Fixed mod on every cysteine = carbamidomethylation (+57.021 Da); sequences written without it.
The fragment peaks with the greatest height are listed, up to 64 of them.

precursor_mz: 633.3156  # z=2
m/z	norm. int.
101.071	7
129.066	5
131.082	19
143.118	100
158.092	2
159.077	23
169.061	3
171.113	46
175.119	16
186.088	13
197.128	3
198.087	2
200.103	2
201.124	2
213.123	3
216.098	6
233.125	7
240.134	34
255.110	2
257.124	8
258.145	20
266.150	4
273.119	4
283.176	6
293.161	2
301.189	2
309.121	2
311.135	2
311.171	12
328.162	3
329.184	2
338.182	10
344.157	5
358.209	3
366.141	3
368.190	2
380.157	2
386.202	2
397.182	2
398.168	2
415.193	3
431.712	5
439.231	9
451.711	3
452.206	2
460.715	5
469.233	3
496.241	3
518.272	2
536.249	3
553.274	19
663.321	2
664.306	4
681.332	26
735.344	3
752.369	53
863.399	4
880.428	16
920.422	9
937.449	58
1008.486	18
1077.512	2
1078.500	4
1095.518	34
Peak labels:
  175.119 y1
  338.182 y2
  439.231 y3
  553.274 y4
  681.332 y5
  752.369 y6
  880.428 y7
  937.449 y8
  469.233 y8^2+
  1008.486 y9
  1095.518 y10
  171.113 b2
  258.145 b3
  329.184 b4
  386.202 b5
  158.092 y1-NH3
  536.249 y4-NH3
  663.321 y5-H2O
  664.306 y5-NH3
  735.344 y6-NH3
  863.399 y7-NH3
  431.712 y7-H2O^2+
  920.422 y8-NH3
  460.715 y8-NH3^2+
  1077.512 y10-H2O
  1078.500 y10-NH3
  240.134 b3-H2O
  311.171 b4-H2O
  368.190 b5-H2O
  143.118 a2
  301.189 a4
  358.209 a5
  129.066 internal-AG
  131.082 internal-SA-CO
  159.077 internal-SA
  186.088 internal-GQ
  198.087 internal-NT-H2O
  200.103 internal-QA
  201.124 internal-IS
  216.098 internal-NT
  257.124 internal-AGQ
  328.162 internal-QAQ
  344.157 internal-QNT
  415.193 internal-AQNT
  101.071 Q immonium
Putative peptide: GISAGQAQNTYR (secure, 99%)
Calculated mass: 1264.6160 Da | Precursor error: +0.5 ppm | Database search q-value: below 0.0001 | Protein: Iron-regulated ABC transporter membrane component SufB (Pden_3964, A1B936) | Position in protein: 389-400 | Species: Paracoccus denitrificans | Precursor neutral mass: 1264.617 Da

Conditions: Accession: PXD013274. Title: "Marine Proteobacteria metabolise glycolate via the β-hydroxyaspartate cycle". The specimen is from Paracoccus denitrificans PD1222. Sample conditions: strain: PD1222; material: cells; time: mid-exponential phase; extract: SDS lysate, tryptic peptides (SP3). Proteins were cut into peptides with trypsin. The data come from Q Exactive.